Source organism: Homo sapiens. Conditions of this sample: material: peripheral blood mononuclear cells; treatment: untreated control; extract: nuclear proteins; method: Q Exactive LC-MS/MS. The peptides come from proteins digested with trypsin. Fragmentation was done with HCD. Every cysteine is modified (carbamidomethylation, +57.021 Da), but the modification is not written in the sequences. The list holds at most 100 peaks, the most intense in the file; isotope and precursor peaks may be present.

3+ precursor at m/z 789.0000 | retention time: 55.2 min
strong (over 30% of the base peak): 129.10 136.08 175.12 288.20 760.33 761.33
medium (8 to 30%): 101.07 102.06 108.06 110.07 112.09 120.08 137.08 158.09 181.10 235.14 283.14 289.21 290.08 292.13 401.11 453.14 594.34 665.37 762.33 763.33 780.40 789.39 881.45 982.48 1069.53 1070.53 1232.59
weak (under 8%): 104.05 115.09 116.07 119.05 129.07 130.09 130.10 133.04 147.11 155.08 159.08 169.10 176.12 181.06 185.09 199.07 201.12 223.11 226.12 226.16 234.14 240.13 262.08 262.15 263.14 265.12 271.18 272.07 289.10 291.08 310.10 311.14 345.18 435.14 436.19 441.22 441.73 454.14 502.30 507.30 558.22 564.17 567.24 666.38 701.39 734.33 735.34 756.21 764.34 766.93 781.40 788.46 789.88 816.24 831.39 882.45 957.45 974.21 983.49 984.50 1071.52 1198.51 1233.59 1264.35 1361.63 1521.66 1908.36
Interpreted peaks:
101.07 Q immonium
102.06 E immonium
112.09 R-NH3 immonium
120.08 F immonium
133.04 C(cam) immonium
136.08 Y immonium
137.08 Y immonium M+1
158.09 y(1)-NH3
175.12 y(1)
176.12 y(1) M+1
235.14 a(2)
263.14 b(2)
292.13 int SGF
441.22 y(8)^2+
453.14 int CEY
454.14 int CEY M+1
507.30 y(4)
594.34 y(5)
665.37 y(6)
666.38 y(6) M+1
780.40 y(7)
781.40 y(7) M+1
881.45 y(8)
882.45 y(8) M+1
982.48 y(9)
983.49 y(9) M+1
984.50 y(9) M+2
1069.53 y(10)
1070.53 y(10) M+1
1071.52 y(10) M+2
1232.59 y(11)
1233.59 y(11) M+1
1361.63 y(12)
1521.66 y(13)
Interpretation: VYQCEYCEYSTTDASGFKR at M+1
Certainty: more likely than not
Other possibilities: VYQ(+0.98)CEYCEYSTTDASGFKR, less likely
Either deamidation, or the instrument picked a heavier isotope.